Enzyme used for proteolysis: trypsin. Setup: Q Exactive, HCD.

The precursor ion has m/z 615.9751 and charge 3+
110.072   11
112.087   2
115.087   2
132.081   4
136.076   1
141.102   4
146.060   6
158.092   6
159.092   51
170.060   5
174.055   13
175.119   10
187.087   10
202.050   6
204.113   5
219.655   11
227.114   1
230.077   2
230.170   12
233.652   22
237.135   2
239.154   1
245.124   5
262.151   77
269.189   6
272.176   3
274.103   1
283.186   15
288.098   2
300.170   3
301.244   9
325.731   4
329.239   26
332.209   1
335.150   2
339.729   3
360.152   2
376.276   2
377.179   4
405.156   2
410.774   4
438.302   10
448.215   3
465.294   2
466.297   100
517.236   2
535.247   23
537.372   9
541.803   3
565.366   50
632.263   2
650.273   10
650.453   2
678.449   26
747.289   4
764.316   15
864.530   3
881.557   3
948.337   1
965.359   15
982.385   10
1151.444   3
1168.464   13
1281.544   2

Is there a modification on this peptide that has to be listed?
Yes (a TMT 6/10/11-plex tag on the N-terminus and dioxidation on W6).

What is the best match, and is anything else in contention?
- (tmt)-VHVLWW(diox)NDSADSR - 90%

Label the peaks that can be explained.
466.30 b2, 262.15 y2, 159.09 immonium W, 565.37 b3, 678.45 b4, 329.24 b1, 535.25 y5, 233.65 b2++, 965.36 y8-NH3, 764.32 y7, 283.19 b3++, 1168.46 y9, 230.17 whole tag, 110.07 immonium H, 982.39 y8, 438.30 a2, 175.12 y1, 650.27 y6, 537.37 a3, 301.24 a1, 158.09 y1-NH3, 245.12 y2-NH3, 747.29 y7-NH3, 377.18 y3, 272.18 internal LW-CO, 448.22 y4, 541.80 b6++, 864.53 b5, 300.17 internal LW, 339.73 b4++, 1151.44 y9-NH3, 360.15 y3-NH3, 237.14 internal HV, 650.45 a4, 112.09 immonium R-NH3, 517.24 y5-H2O, 405.16 internal WW(diox), 1281.54 y10, 230.08 internal ND, 632.26 y6-H2O, 274.10 internal DSA

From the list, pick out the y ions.
y1, y2, y3, y4, y5, y6, y7, y8, y9 and y10.

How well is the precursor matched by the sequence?
The deviation from the calculated m/z of 615.9742 is +1.4 ppm.

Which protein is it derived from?
Nipsnap homolog 3A (C. elegans) (Nipsnap3b, A0A8I6G695), residues 223 to 235; number of other genes with the same peptide: 1.

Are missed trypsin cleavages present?
No, none.